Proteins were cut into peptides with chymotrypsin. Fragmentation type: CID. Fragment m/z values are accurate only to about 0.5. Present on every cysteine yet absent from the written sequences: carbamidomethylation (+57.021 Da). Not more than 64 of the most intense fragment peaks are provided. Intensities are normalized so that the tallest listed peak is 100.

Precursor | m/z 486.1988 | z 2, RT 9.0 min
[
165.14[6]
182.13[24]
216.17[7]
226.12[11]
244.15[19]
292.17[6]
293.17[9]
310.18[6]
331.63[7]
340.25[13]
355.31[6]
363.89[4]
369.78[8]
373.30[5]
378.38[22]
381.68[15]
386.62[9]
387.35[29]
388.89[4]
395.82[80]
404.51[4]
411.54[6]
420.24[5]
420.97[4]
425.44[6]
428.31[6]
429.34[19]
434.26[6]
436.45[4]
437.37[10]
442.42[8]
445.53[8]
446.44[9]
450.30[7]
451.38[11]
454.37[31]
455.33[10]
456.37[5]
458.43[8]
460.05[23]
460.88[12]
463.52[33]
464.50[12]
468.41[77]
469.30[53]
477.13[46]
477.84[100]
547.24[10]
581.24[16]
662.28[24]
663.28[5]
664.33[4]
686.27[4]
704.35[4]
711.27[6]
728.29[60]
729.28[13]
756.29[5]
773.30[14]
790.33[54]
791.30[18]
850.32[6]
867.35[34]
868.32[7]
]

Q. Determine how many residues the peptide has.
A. It has 7 residues.

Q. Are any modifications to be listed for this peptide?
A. Yes, the peptide has oxidation on M3.

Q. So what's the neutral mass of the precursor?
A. 970.383 Da, calculated as (m/z − 1.00728) × 2.

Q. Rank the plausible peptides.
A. NEM[Oxidation]RDQY (confident)

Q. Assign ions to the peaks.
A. 395.82 -> b6++ | 728.29 -> y5 | 790.33 -> b6 | 477.13 -> precursor-H2O++ | 662.28 -> b5 | 182.13 -> y1 | 244.15 -> b2 | 429.34 -> y6++ | 791.30 -> b6 13C | 581.24 -> y4 | 773.30 -> b6-NH3 | 729.28 -> y5 13C | 226.12 -> b2-H2O | 547.24 -> b4 | 293.17 -> y2-NH3 | 216.17 -> a2 | 711.27 -> y5-NH3 | 310.18 -> y2 | 292.17 -> y2-H2O | 663.28 -> b5 13C

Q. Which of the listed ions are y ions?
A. y1, y2, y4, y5 and y6.

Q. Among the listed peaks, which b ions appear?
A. b2, b4, b5 and b6.